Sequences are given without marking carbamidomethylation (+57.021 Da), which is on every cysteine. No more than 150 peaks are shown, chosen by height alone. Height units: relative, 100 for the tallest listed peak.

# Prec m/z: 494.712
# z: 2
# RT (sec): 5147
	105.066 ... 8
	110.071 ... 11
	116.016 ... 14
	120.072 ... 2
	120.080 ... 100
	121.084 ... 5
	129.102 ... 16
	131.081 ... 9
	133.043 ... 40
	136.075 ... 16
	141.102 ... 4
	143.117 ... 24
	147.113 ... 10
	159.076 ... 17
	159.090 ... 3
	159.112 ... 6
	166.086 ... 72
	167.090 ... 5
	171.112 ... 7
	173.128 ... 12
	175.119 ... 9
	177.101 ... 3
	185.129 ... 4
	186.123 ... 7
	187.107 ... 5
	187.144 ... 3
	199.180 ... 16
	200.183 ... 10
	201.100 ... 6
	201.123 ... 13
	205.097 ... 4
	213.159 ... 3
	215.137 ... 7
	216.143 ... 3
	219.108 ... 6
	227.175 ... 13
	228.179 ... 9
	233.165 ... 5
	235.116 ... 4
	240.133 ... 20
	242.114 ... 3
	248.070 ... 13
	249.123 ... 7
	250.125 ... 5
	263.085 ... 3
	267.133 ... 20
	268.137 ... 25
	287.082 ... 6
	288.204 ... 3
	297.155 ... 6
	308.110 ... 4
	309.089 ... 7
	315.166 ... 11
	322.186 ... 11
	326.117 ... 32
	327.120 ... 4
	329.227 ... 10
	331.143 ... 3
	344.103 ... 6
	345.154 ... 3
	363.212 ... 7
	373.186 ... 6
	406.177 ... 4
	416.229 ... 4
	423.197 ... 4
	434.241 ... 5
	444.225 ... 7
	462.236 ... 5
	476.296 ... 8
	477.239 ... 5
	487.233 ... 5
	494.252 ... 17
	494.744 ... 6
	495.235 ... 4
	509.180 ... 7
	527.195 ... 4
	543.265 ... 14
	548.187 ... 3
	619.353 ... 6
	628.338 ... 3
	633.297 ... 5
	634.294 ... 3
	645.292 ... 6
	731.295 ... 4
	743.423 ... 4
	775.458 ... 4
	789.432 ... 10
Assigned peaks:
mz,ion
166.086,y1
326.117,y2
527.195,y5
159.076,b2
315.166,b4
462.236,b5
509.180,y5-H2O
240.133,b3-H2O
297.155,b4-H2O
444.225,b5-H2O
645.292,b8-H2O
131.081,a2
434.241,a5
120.080,immonium F
133.043,immonium C(cam)
121.084,immonium F M+1
167.090,y1 M+1
327.120,y2 M+1
Proposed sequence: ASVGFGGSCF, probability 0.99
Modifications: only the fixed ones | Molecular formula: C43H61N11O14S | Theoretical neutral mass: 987.4120 Da | Matched intensity: 41% | Backbone bonds with an ion: 5 of 9 | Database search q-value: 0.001 | Source protein: UDP-glucose 6-dehydrogenase (LOC100770435, A0A8C2MC28) | Residues: 268-277 | Taxon: Cricetulus griseus | Measured neutral mass: 987.409 Da | Order taken from the database: A1-S2, V3-G4, G6-S8

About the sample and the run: Taxonomy: Cricetulus griseus. The enzyme used for digestion was trypsin. Instrument = Orbitrap Eclipse; fragmentation = HCD.